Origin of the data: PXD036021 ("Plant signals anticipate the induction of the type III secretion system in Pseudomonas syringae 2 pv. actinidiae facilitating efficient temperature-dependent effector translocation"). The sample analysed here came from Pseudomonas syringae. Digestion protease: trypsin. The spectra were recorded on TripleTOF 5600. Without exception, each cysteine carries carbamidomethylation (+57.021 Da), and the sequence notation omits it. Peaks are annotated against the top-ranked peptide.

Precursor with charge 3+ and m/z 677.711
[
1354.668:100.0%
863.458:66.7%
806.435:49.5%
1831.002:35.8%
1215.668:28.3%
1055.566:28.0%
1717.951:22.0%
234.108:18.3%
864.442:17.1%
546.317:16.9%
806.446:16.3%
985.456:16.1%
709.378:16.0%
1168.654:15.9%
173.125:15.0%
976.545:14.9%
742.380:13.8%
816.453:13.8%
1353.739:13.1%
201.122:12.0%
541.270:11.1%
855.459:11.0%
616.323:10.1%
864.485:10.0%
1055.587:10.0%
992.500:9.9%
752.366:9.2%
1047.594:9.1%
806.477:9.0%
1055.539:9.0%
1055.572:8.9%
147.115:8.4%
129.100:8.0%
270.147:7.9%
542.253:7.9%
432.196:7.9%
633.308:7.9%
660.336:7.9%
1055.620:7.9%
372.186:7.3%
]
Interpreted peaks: {"147.115": "y1", "546.317": "y5", "709.378": "y6", "806.446": "y7", "863.458": "y8", "976.545": "y9", "1047.594": "y10", "1215.668": "y12", "1831.002": "y18", "201.122": "b2", "816.453": "b8", "1055.572": "b11", "1168.654": "b12", "173.125": "a2", "660.336": "int(PYSQAI)"}
Call: TVITSDKAPAAIGPYSQAIK
Conf.: 90%
Alternatives: n/a
Bonds covered: 9 of 19; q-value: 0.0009; Observed mass: 2030.111 Da; Stretches of unproven order: T1-V2, I3-A8, P9-A10, S16-I19